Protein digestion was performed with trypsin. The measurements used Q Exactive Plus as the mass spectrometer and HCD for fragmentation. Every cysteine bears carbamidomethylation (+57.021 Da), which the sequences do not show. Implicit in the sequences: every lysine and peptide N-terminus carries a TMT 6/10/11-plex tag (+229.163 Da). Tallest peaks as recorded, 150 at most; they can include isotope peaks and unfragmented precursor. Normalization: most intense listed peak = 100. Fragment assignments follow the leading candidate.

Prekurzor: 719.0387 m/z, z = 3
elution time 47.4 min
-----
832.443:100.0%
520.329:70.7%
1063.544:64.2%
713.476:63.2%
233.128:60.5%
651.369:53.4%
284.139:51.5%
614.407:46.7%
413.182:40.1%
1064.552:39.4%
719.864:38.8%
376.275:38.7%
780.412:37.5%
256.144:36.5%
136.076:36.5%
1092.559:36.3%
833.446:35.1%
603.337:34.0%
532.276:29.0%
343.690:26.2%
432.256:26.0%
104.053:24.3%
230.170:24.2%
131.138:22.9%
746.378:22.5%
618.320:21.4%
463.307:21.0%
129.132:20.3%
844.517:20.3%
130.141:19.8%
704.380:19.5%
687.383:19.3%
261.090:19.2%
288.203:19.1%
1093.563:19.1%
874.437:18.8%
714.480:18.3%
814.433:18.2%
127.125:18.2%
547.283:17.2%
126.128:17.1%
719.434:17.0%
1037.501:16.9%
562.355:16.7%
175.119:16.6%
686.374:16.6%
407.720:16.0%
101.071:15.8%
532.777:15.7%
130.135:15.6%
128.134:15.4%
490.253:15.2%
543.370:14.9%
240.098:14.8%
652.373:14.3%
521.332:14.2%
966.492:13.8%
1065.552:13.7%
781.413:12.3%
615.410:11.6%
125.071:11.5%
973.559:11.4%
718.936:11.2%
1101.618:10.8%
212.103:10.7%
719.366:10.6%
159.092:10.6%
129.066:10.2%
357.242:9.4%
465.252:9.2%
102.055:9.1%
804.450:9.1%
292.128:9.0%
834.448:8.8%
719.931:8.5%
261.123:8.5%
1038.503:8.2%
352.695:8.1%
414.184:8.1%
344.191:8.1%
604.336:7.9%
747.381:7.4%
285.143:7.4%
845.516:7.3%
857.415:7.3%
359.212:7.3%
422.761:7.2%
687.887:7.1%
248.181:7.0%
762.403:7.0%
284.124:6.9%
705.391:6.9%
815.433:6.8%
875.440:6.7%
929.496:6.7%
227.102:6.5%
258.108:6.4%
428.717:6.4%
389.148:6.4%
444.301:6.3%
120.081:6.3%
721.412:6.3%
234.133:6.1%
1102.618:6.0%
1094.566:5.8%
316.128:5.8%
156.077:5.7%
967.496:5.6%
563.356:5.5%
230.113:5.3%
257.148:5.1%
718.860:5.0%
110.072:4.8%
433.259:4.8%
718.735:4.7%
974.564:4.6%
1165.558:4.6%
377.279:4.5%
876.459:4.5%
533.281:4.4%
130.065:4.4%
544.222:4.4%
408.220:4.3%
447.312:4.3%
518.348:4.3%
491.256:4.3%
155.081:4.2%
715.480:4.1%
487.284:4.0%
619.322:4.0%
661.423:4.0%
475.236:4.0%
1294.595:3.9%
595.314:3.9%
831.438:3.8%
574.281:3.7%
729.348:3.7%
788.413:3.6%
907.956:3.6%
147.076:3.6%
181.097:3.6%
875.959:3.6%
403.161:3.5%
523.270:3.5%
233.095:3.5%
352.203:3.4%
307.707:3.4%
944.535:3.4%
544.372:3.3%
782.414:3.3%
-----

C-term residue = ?
Lysine (K).

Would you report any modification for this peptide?
Modifications to report: none.

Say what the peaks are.
376.275 = y1, 463.307 = y2, 520.329 = y3, 651.369 = y4, 780.412 = y5, 966.492 = y6, 1063.544 = y7, 532.276 = y7²⁺, 359.212 = b1, 490.253 = b2, 603.337 = b3, 704.380 = b4, 832.443 = b5, 929.496 = b6, 1092.559 = b7, 762.403 = y5-H2O, 475.236 = y6-NH3²⁺, 523.270 = y7-H2O²⁺, 686.374 = b4-H2O, 814.433 = b5-H2O, 804.450 = a5, 212.103 = internal TQ-H2O, 230.113 = internal TQ, 233.095 = internal EM-CO, 233.128 = internal PY-CO, 256.144 = internal PW-CO, 261.090 = internal EM, 261.123 = internal PY, 284.139 = internal PW, 316.128 = internal WE, 413.182 = internal PWE, 544.222 = internal PWEM, 101.071 = imm Q, 102.055 = imm E, 104.053 = imm M, 136.076 = imm Y, 159.092 = imm W, 230.170 = intact tag, 126.128 = reporter ion, 127.125 = reporter ion, 128.134 = reporter ion, 129.132 = reporter ion, 130.135 = reporter ion, 130.141 = reporter ion, 131.138 = reporter ion, 234.133 = internal PY-CO M+1, 257.148 = internal PW-CO M+1, 285.143 = internal PW M+1, 377.279 = y1 M+1, 414.184 = internal PWE M+1, 491.256 = b2 M+1, 521.332 = y3 M+1, 532.777 = y7²⁺ M+1, 533.281 = y7²⁺ M+2, 604.336 = b3 M+1, 652.373 = y4 M+1, 781.413 = y5 M+1, 782.414 = y5 M+2, 815.433 = b5-H2O M+1, 833.446 = b5 M+1, 834.448 = b5 M+2, 967.496 = y6 M+1, 1064.552 = y7 M+1, 1065.552 = y7 M+2, 1093.563 = b7 M+1, 1094.566 = b7 M+2

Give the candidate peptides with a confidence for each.
1. EMLTQPYPWEMGSK (99%)

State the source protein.
HAMP domain-containing protein (E8L03_16170, A0ABX6NJH4), residues 167 to 180; it is shared, with other genes numbering 1.

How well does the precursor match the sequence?
The calculated value is m/z 719.0371, and the resulting error is +2.2 ppm.

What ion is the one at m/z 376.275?
The annotation at m/z 376.275 is y1, which stands for the last residue (K), charge 1+.

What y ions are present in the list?
y1, y2, y3, y4, y5, y6 and y7.